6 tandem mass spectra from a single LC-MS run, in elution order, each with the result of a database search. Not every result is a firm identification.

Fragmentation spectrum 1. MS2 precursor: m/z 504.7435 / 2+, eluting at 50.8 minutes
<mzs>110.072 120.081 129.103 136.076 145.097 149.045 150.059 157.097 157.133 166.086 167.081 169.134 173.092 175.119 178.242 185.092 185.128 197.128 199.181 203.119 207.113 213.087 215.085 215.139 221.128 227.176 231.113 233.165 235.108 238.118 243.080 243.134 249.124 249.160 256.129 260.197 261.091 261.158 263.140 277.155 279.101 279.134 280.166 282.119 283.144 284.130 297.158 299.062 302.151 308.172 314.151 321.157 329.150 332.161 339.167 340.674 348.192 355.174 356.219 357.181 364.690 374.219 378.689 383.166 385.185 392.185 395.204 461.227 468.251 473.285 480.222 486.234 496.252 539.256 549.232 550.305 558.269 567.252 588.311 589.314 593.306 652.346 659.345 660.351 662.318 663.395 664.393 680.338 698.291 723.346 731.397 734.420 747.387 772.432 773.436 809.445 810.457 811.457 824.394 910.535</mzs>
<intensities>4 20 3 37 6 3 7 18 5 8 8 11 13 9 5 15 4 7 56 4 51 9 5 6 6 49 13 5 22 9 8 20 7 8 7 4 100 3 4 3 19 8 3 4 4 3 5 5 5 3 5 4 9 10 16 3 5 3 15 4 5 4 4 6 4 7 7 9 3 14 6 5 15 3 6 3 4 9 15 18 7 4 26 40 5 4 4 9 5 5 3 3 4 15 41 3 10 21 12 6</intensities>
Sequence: SPTSGHLYF (prob. 65%); anything else (prob. 35%)
Precursor neutral mass: 1007.472 Da
Ion assignments: imm. H 110.07 | imm. F 120.08 | imm. Y 136.08 | a2 157.10 | y1 166.09 | b2-H2O 167.08 | b2 185.09 | b6²⁺ 284.13 | y2 329.15 | b7²⁺ 340.67 | y8²⁺ 461.23 | a6 539.26 | b6 567.25 | a7 652.35 | b7 680.34 | y6 723.35 | y7 824.39

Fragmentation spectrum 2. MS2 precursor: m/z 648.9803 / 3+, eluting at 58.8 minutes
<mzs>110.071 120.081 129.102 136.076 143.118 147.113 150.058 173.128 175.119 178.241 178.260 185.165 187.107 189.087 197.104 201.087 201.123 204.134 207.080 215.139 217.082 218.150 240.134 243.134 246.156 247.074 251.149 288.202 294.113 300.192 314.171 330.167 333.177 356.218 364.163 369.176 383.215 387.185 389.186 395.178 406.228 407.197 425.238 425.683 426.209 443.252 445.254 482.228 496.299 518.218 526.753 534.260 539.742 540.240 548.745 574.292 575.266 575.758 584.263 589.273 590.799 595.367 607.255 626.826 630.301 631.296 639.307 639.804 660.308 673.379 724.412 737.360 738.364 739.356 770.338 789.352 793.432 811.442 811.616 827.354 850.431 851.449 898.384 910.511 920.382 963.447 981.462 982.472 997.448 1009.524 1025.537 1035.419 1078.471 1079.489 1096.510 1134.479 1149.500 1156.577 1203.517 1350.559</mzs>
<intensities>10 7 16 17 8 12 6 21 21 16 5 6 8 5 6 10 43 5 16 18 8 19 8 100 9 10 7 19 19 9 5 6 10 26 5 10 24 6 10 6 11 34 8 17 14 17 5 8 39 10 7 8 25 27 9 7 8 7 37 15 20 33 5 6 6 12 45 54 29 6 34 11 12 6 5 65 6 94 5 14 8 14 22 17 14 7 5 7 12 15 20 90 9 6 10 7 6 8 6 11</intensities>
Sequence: GRPDYAEMDVSEVIHAR (prob. 99%)
PTMs: none; Calculated mass: 1943.9160 Da; Precursor mass error: +1.6 ppm; Bonds covered: 13 of 16; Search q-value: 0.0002; Precursor neutral mass: 1943.919 Da; Peptide ends: one end was not made by the enzyme
Ion assignments: imm. H 110.07 | imm. Y 136.08 | y1 175.12 | b2-NH3 197.10 | y2 246.16 | y3 383.22 | b7²⁺ 395.18 | y7²⁺ 406.23 | b4 426.21 | y4 496.30 | b9²⁺ 518.22 | b5 589.27 | y5 595.37 | b6 660.31 | y6 724.41 | b7 789.35 | y7-H2O 793.43 | y7 811.44 | y8 910.51 | y9 1025.54 | b9 1035.42 | b10 1134.48 | y10 1156.58 | b11-H2O 1203.52 | b12 1350.56

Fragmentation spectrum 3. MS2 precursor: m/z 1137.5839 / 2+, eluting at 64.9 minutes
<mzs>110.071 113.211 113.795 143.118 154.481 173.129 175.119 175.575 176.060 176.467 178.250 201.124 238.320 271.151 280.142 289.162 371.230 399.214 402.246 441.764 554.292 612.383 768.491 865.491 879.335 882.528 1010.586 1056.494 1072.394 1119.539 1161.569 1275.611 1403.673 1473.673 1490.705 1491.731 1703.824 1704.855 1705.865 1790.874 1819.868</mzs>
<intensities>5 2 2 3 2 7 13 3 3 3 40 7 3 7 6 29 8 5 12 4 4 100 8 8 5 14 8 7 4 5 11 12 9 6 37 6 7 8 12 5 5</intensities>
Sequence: TVLGLSNVSQNC(+47.98)QNRPLINR (prob. 85%); anything else (prob. 15%)
PTMs: trioxidation on C12; Calculated mass: 2273.1546 Da; Precursor mass error: -0.6 ppm; Bonds covered: 15 of 19; Precursor neutral mass: 2273.153 Da
Ion assignments: a2 173.13 | y1 175.12 | b2 201.12 | y2-H2O 271.15 | y2 289.16 | b4 371.23 | y3 402.25 | y5 612.38 | y6 768.49 | y7-NH3 865.49 | y7 882.53 | y8 1010.59 | y9 1161.57 | y10 1275.61 | y11 1403.67 | y12-NH3 1473.67 | y12 1490.71 | y14 1703.82 | y15 1790.87

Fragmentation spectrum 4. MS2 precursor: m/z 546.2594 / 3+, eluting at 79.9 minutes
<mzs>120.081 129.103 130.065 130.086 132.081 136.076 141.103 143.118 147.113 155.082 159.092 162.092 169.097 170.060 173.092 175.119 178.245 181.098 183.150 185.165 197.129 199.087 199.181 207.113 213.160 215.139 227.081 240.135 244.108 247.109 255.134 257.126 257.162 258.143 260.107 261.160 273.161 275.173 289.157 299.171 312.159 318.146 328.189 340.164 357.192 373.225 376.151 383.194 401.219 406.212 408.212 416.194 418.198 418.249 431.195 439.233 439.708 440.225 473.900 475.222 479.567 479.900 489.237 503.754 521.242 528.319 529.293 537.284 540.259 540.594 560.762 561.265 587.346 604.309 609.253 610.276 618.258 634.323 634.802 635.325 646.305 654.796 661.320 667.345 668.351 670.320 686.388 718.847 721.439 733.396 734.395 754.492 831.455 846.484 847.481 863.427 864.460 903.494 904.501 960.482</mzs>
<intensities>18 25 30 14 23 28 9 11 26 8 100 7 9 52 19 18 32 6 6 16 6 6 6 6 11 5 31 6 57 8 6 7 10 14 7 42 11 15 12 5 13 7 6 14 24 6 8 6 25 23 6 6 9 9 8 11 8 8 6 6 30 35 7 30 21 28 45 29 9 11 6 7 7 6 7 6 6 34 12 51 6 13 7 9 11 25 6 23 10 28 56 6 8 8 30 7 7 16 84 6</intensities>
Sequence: EAPAFDPAAAAANLAAK with a calcium ion in place of two protons (+37.947 Da); the site is not settled (prob. 40%); anything else (prob. 60%)
Precursor neutral mass: 1635.756 Da
Ion assignments: imm. F 120.08 | y1-H2O 129.10 | y1-NH3 130.09 | y1 147.11 | a2 173.09 | y15³⁺ 479.57 | y15³⁺ iso1 479.90 | parent-H2O³⁺ 540.26 | parent-H2O³⁺ iso1 540.59 | y12²⁺ 561.27 | y6 587.35 | y13²⁺ 634.80 | y14-H2O²⁺ 661.32 | y14²⁺ 670.32 | y15²⁺ 718.85

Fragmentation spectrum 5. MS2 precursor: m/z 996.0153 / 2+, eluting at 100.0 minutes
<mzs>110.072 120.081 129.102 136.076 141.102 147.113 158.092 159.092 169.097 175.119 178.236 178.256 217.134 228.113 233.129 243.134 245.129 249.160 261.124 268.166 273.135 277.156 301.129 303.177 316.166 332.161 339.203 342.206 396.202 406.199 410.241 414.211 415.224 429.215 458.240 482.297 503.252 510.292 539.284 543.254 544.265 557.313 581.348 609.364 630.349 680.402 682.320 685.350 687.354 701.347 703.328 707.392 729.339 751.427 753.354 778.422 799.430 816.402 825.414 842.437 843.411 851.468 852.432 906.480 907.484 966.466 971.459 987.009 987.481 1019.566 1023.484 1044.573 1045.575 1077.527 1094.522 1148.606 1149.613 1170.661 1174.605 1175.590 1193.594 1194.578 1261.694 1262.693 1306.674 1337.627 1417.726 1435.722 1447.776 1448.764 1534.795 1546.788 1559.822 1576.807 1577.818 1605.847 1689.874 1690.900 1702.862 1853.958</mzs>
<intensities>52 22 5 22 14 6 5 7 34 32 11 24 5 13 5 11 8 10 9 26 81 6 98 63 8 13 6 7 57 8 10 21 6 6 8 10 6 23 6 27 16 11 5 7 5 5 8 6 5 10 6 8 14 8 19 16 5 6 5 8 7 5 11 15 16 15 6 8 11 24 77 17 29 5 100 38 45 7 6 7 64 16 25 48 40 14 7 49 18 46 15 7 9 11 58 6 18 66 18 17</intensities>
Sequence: HYIEWIELQASGQFLR at M+1 (prob. 99%)
PTMs: none; Calculated mass: 1989.0108 Da; Bonds covered: 10 of 15; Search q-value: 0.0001; Precursor neutral mass: 1990.016 Da (M+1 peak)
Ion assignments: imm. H 110.07 | imm. F 120.08 | imm. Y 136.08 | y1-NH3 158.09 | imm. W 159.09 | y1 175.12 | a2 273.14 | b2 301.13 | b3-H2O 396.20 | int YIE 406.20 | b3 414.21 | int IEW 429.22 | y9²⁺ 510.29 | b4 543.25 | y6 707.39 | b5 729.34 | y7 778.42 | b14-NH3²⁺ 843.41 | y8 906.48 | y8 iso1 907.48 | b7 971.46 | parent-NH3²⁺ 987.01 | y9 1019.57 | y10 1148.61 | y10 iso1 1149.61 | b9-H2O 1194.58 | y11 1261.69 | y11 iso1 1262.69 | y12 1447.78 | y13 1576.81 | y13 iso1 1577.82 | y14 1689.87

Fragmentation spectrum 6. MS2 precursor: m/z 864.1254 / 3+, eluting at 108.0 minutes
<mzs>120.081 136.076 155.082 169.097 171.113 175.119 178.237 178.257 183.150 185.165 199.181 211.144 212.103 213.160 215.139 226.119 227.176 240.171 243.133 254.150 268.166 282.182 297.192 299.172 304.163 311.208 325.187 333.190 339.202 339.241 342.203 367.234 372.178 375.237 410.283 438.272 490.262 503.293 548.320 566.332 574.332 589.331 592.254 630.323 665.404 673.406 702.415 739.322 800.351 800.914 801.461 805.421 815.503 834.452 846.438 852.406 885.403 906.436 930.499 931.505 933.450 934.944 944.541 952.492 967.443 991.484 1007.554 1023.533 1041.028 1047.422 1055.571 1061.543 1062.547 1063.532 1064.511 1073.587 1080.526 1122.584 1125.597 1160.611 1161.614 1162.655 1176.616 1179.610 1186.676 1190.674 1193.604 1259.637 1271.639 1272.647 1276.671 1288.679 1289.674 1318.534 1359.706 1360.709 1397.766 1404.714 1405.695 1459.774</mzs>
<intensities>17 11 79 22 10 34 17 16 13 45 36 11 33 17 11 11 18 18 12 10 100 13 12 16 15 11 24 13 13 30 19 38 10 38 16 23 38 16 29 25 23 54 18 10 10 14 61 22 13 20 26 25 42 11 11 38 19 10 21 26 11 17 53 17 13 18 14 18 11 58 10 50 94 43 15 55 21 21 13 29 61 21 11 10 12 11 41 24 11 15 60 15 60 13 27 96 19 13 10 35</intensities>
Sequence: IPGGLPAIIDPSTFREVQKM(+15.99)MDR at M+3 (prob. 35%); IPGGLPAIIDPSTFREVQKMM(+15.99)DR at M+3 (prob. 30%); anything else (prob. 35%)
The site of the modification is ambiguous.
Precursor neutral mass: 2589.354 Da (M+3 peak)
Ion assignments (first sequence): imm. F 120.08 | y1 175.12 | a2 183.15 | b2 211.14 | a3 240.17 | b3 268.17 | a4 297.19 | b4 325.19 | b5 438.27

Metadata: The specimen is from Moorella thermoacetica ATCC 39073. The sample: strain: ATCC 39073. Digestion enzyme: trypsin. Data were collected with HCD fragmentation on Orbitrap Fusion Lumos.